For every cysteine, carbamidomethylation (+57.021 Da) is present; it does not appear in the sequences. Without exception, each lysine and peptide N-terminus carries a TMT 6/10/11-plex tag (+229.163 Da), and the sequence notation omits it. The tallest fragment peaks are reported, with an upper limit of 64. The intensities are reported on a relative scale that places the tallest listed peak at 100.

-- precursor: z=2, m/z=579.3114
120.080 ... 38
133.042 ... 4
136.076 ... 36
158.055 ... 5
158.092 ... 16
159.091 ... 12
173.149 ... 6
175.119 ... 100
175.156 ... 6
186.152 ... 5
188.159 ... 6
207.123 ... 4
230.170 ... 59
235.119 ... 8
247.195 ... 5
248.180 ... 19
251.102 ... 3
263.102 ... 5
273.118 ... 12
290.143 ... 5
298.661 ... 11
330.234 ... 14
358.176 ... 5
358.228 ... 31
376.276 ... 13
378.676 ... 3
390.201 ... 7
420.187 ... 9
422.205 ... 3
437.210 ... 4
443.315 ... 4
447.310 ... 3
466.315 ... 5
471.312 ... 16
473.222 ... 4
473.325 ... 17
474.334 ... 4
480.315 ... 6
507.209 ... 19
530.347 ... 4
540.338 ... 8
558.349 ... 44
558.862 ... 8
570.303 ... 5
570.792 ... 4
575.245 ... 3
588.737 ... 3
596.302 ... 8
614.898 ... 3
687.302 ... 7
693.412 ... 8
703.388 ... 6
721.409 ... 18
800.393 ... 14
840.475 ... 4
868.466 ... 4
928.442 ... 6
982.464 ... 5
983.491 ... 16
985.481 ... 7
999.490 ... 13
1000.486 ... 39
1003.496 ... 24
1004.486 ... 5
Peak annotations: [(175.119, "y1+ +R"), (290.143, "y2+ +D"), (437.210, "y3+ +F"), (687.302, "y5+ +SY"), (800.393, "y6+ +L"), (358.228, "b1+ +Q"), (471.312, "b2+ +L"), (558.349, "b3+ +S"), (721.409, "b4+ +Y"), (868.466, "b5+ +F"), (983.491, "b6+ +D"), (158.092, "y1-NH3+"), (273.118, "y2-NH3+"), (420.187, "y3-NH3+"), (540.338, "b3-H2O+"), (703.388, "b4-H2O+"), (330.234, "a1+"), (443.315, "a2+"), (530.347, "a3+"), (693.412, "a4+"), (840.475, "a5+"), (570.303, "p-H2O++"), (570.792, "p-NH3++"), (251.102, "internal SY"), (263.102, "internal FD"), (120.080, "immonium F"), (136.076, "immonium Y"), (230.170, "tag ion")]
Peptide call: QLSYFDR, probability 0.99
Mods: only the fixed ones
Monoisotopic mass: 1156.6080 Da
Mass error: +0.2 ppm
Backbone bonds with an ion: 6 of 6
Protein: Tight junction protein 1 (TJP1, Q07157)
Residues: 1358-1364
Organism: Homo sapiens
Measured neutral mass: 1156.608 Da
Order not fixed by the main ion series: none

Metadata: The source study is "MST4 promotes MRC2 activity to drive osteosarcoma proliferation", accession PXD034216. The sample derives from Homo sapiens. The sample: strain: SaOS-2; material: osteosarcoma cells; tmt mix: MST4 overexpression and empty vector control, three replicates each. Enzyme used for proteolysis: trypsin. The instrument in this experiment was Orbitrap Fusion; ions were fragmented by HCD.